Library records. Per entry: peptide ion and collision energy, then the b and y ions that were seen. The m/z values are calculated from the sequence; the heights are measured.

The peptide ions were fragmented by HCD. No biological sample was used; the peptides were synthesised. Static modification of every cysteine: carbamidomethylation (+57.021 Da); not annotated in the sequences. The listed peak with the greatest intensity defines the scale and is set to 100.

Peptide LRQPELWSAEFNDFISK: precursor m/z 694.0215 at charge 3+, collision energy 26
[147.113, 9%] = y1
[234.145, 44%] = y2
[270.192, 4%] = b2
[312.677, 8%] = b5 2+
[347.229, 14%] = y3
[369.219, 14%] = b6 2+
[398.251, 10%] = b3
[435.721, 12%] = y7 2+
[462.259, 48%] = b7 2+
[494.297, 14%] = y4
[495.304, 4%] = b4
[500.243, 6%] = y8 2+
[505.775, 38%] = b8 2+
[535.761, 8%] = y9 2+
[541.293, 20%] = b9 2+
[579.277, 11%] = y10 2+
[605.814, 22%] = b10 2+
[609.324, 17%] = y5
[624.346, 34%] = b5
[672.317, 13%] = y11 2+
[679.349, 4%] = b11 2+
[723.367, 50%] = y6
[737.430, 92%] = b6
[793.884, 5%] = b13 2+
[867.418, 5%] = b14 2+
[870.436, 100%] = y7
[923.510, 54%] = b7
[923.960, 2%] = b15 2+
[967.476, 15%] = b16 2+
[999.478, 69%] = y8
[1010.542, 20%] = b8
[1070.515, 47%] = y9
[1081.579, 15%] = b9
[1157.547, 53%] = y10
[1210.621, 12%] = b10
[1343.627, 6%] = y11

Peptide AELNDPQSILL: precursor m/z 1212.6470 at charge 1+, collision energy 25
[314.171, 2%] = b3
[543.241, 15%] = b5
[640.294, 3%] = b6
[670.413, 84%] = y6
[768.352, 32%] = b7
[785.440, 7%] = y7
[855.384, 32%] = b8
[968.468, 100%] = b9
[1012.567, 4%] = y9
[1081.552, 53%] = b10

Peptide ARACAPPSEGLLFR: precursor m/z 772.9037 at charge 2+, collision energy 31
[175.119, 50%] = y1
[228.146, 19%] = b2
[299.183, 9%] = b3
[322.187, 7%] = y2
[435.271, 3%] = y3
[459.213, 7%] = b4
[459.756, 4%] = y8 2+
[499.230, 16%] = b10 2+
[508.282, 43%] = y9 2+
[530.250, 30%] = b5
[555.772, 10%] = b11 2+
[605.377, 46%] = y5
[612.314, 6%] = b12 2+
[627.303, 4%] = b6
[737.385, 6%] = y13 2+
[811.388, 4%] = b8
[821.452, 3%] = y7
[918.504, 18%] = y8
[940.431, 37%] = b9
[997.452, 22%] = b10
[1015.557, 100%] = y9
[1086.594, 24%] = y10
[1110.536, 29%] = b11
[1223.620, 22%] = b12
[1246.625, 11%] = y11
[1317.662, 36%] = y12
[1370.688, 22%] = b13

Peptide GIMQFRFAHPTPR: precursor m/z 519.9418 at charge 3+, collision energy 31
[171.113, 10%] = b2
[175.119, 8%] = y1
[235.640, 16%] = y4 2+
[272.172, 8%] = y2
[302.153, 1%] = b3
[304.169, 4%] = y5 2+
[373.219, 5%] = y3
[470.272, 68%] = y4
[491.272, 4%] = y8 2+
[544.777, 7%] = b9 2+
[564.807, 19%] = y9 2+
[607.331, 7%] = y5
[628.836, 38%] = y10 2+
[694.356, 100%] = y11 2+
[733.381, 3%] = b6
[825.437, 1%] = y7
[880.450, 1%] = b7
[951.487, 22%] = b8
[1088.546, 6%] = b9

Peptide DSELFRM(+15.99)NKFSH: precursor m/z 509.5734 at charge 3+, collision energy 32
[156.077, 100%] = y1
[203.066, 38%] = b2
[243.109, 41%] = y2
[259.640, 1%] = y4 2+
[332.109, 20%] = b3
[390.177, 19%] = y3
[445.193, 3%] = b4
[468.229, 18%] = y7 2+
[518.272, 5%] = y4
[541.764, 62%] = y8 2+
[598.306, 77%] = y9 2+
[632.315, 3%] = y5
[662.827, 54%] = y10 2+
[686.322, 2%] = b11 2+
[706.343, 10%] = y11 2+
[779.350, 2%] = y6
[1009.441, 1%] = b8

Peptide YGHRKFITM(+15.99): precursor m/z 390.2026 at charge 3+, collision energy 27
[166.053, 64%] = y1
[221.092, 14%] = b2
[267.101, 20%] = y2
[358.151, 5%] = b3
[395.211, 20%] = b6 2+
[406.228, 2%] = y6 2+
[451.753, 34%] = b7 2+
[474.758, 20%] = y7 2+
[502.277, 55%] = b8 2+
[503.269, 100%] = y8 2+
[514.252, 2%] = b4
[642.347, 5%] = b5
[789.415, 7%] = b6